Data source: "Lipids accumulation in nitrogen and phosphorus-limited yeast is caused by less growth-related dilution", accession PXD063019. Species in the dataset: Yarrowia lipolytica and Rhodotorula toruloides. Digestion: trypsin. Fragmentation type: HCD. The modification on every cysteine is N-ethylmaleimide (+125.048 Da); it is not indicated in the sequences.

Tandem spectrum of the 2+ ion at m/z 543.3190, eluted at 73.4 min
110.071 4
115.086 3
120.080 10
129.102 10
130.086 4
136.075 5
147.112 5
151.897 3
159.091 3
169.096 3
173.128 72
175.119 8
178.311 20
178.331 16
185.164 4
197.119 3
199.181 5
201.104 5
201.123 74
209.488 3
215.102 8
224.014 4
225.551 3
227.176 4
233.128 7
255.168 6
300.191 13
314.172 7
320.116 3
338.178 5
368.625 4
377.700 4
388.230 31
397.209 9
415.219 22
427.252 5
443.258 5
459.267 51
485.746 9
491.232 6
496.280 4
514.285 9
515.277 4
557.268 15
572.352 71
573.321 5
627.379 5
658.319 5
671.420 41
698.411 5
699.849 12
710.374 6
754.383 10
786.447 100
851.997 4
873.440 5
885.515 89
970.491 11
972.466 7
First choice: SLVDVLAGGVR
Match probability: 0.99
Other contenders: none
Theoretical neutral mass: 1084.6241 Da; Error: -0.6 ppm; Matched intensity: 71%; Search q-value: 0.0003; Neutral mass: 1084.623 Da
Fragment matches:
ion	m/z
a2	173.128
y1	175.119
b2	201.123
int. VD	215.102
b3	300.191
int. VDV	314.172
y4	388.230
b4-H2O	397.209
b4	415.219
int. LVDV	427.252
y9 2+	443.258
y5	459.267
b5-H2O	496.280
b5	514.285
y6	572.352
y7	671.420
b7	698.411
y8	786.447
y9	885.515